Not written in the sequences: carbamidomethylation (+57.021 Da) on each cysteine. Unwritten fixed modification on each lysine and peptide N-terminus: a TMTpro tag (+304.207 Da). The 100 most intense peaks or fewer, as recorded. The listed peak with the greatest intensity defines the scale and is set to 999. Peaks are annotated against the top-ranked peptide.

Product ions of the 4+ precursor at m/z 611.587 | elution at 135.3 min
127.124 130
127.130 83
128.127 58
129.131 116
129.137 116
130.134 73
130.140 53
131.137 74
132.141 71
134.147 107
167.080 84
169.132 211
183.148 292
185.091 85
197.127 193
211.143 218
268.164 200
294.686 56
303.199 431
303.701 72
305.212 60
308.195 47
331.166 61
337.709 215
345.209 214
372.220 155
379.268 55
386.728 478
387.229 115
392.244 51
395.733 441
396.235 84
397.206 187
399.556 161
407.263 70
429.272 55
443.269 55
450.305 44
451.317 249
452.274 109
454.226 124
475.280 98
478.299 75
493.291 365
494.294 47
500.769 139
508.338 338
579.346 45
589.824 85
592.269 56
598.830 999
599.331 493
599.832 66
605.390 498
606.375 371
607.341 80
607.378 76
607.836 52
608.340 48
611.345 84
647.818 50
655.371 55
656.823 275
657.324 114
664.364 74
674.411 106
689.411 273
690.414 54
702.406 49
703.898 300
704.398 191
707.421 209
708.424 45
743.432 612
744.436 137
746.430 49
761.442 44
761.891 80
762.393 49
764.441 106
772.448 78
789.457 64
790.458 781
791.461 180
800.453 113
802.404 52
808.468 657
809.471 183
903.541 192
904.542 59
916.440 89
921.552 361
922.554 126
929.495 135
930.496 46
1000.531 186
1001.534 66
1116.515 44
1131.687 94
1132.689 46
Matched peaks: 127.124 [reporter ion], 127.130 [reporter ion], 128.127 [reporter ion], 129.131 [reporter ion], 129.137 [reporter ion], 130.134 [reporter ion], 130.140 [reporter ion], 131.137 [reporter ion], 132.141 [reporter ion], 134.147 [reporter ion], 169.132 [PV-CO internal], 183.148 [LP-CO internal], 197.127 [PV internal], 211.143 [LP internal], 268.164 [PVA internal], 294.686 [y3-NH3++], 303.199 [y3++], 303.701 [y3++ isotope], 305.212 [tag ion], 308.195 [PLP internal], 337.709 [y4-H3PO4++], 392.244 [b1+], 397.206 [PVAE internal], 407.263 [PLPV internal], 451.317 [y1+], 454.226 [PVAEG internal], 475.280 [b2-H2O+], 478.299 [PLPVA internal], 493.291 [b2+], 494.294 [b2+ isotope], 508.338 [y2+], 605.390 [y3+], 606.375 [b3+], 607.341 [PLPVAE internal], 607.378 [b3+ isotope], 608.340 [PLPVAE internal isotope], 647.818 [y10-H2O++], 656.823 [y10++], 657.324 [y10++ isotope], 674.411 [y4-H3PO4+], 689.411 [b4-H2O+], 690.414 [b4-H2O+ isotope], 707.421 [b4+], 708.424 [b4+ isotope], 761.442 [y5-H3PO4+], 761.891 [y12++], 762.393 [y12++ isotope], 790.458 [b5-H2O+], 791.461 [b5-H2O+ isotope], 808.468 [b5+], 809.471 [b5+ isotope], 903.541 [b6-H2O+], 904.542 [b6-H2O+ isotope], 916.440 [y6+], 921.552 [b6+], 922.554 [b6+ isotope], 1116.515 [y8+], 1131.687 [b8+], 1132.689 [b8+ isotope]
Matches:
* STLTTLPLPVAEGSS[Phospho]PGK - 0.98
Mods: phosphorylation on S15 | Chemical formula: C93[13C]14H182N21[15N]4O36P | Theoretical neutral mass: 2442.3268 Da | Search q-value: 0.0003 | Order not shown by the fragments: P7-L8, P9-V10, A11-E12, G13-S15

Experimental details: The digestion used trypsin. The method of fragmentation was HCD.